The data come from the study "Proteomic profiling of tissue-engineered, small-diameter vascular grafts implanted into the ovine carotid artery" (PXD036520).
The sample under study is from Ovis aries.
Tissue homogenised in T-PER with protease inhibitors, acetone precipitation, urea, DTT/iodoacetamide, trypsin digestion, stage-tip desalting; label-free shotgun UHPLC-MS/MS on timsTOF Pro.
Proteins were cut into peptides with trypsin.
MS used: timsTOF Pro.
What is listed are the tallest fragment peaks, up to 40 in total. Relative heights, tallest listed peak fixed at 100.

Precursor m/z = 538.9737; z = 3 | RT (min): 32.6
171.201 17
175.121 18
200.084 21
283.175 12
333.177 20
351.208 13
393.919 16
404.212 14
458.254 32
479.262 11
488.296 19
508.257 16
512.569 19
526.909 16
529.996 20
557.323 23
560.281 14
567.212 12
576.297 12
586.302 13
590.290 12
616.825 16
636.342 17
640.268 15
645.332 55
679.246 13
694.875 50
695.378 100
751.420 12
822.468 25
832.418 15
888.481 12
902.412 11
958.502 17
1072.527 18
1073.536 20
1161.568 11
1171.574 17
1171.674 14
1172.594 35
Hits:
1. LIVGLMRPPAYADAK, probability 99%
Mods: none; Chemical formula: C74H123N19O19S; Calculated monoisotopic mass: 1613.8963 Da; Precursor error: +1.8 ppm; Matched intensity: 30%; Cleavages seen: 8 of 14; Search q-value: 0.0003; Precursor neutral mass: 1613.899 Da; Residues whose order the peaks leave open: M6-R7, P8-Y11, D13-K15
Matched peaks: 333.177 = y3 +DAK, 404.212 = y4 +A, 832.418 = y8, 560.281 = y10++ +MR, 616.825 = y11++ +L, 645.332 = y12++ +G, 694.875 = y13++ +V, 751.420 = y14++ +I, 636.342 = y12-H2O++, 458.254 = GLMR internal